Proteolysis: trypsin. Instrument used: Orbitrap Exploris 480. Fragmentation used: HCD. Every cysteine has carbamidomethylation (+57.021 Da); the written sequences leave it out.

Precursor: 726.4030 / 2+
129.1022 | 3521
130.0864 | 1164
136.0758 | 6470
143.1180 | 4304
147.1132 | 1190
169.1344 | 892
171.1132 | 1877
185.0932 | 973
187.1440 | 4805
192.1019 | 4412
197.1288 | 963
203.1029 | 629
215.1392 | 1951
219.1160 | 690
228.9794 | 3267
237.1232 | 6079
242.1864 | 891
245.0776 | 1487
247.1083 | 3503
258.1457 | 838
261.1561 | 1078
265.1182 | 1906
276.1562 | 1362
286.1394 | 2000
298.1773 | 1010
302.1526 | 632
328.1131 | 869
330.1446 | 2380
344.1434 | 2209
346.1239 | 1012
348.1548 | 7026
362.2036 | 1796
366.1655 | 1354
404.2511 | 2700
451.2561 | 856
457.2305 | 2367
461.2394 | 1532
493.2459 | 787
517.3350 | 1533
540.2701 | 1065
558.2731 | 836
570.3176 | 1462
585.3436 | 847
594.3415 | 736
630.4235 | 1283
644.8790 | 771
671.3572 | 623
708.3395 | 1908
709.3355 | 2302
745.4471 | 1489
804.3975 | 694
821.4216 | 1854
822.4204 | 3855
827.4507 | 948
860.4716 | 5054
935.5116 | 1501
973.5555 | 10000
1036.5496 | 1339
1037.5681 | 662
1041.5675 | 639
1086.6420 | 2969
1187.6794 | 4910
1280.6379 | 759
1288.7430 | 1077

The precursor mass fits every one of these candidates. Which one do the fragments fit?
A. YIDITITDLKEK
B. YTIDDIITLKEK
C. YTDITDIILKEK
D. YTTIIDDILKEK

Candidate D. Match counts for b and y ions: 6 for A, 9 for B, 10 for C and 15 for D.

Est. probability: 99%
Peak annotations: {"y1-18": 129.1022, "y1-17": 130.0864, "immonium Y": 136.0758, "y1": 147.1132, "int(TT-18)": 185.0932, "int(TI-28)": 187.1440, "int(TI-18)": 197.1288, "int(TT)": 203.1029, "int(TI)": 215.1392, "a2": 237.1232, "int(LK)": 242.1864, "b2-18": 247.1083, "y2-18": 258.1457, "b2": 265.1182, "y2": 276.1562, "int(IDD)": 344.1434, "b3-18": 348.1548, "b3": 366.1655, "y3": 404.2511, "int(IIDD)": 457.2305, "b4-18": 461.2394, "y4": 517.3350, "y10-18^2": 585.3436, "y10^2": 594.3415, "y5": 630.4235, "y11^2": 644.8790, "y6": 745.4471, "y7": 860.4716, "y8": 973.5555, "y9": 1086.6420, "y10": 1187.6794, "y11": 1288.7430}
Likely co-fragmented peptide: GLDETILSQMTNK, 2+, precursor 725.37. Ions: b2 171.1132, y2 261.1561, b3 286.1394, y3 362.2036, y4 493.2459, y6 708.3395, y7 821.4216